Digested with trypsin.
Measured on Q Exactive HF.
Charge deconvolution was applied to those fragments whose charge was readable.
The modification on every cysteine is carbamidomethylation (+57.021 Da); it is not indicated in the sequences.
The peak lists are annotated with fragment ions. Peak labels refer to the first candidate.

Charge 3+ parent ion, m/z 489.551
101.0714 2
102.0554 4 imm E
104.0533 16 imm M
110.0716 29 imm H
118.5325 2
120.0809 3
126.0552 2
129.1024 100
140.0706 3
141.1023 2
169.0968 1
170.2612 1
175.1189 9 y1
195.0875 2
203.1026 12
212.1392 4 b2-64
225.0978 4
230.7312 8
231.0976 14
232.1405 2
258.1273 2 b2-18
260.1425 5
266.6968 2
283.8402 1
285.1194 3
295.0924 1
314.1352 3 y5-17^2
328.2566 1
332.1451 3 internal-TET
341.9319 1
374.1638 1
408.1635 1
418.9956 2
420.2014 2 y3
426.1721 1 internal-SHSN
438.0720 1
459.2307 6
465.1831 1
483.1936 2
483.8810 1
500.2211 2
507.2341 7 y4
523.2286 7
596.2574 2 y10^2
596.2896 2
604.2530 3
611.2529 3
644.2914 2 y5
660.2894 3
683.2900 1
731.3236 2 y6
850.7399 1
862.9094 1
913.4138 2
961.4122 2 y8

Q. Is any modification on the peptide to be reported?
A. Yes: oxidation on M1.

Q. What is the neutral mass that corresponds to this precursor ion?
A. First m/z − 1.00728, then × 3: 1465.631 Da.

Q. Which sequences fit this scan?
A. M[+15.9949]KTETESHSNMR
Confidence in the match: probable, 95%
Close rivals: none

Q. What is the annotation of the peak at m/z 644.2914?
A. m/z 644.2914 is due to y5, that is, the last 5 residues (HSNMR), charge 1+.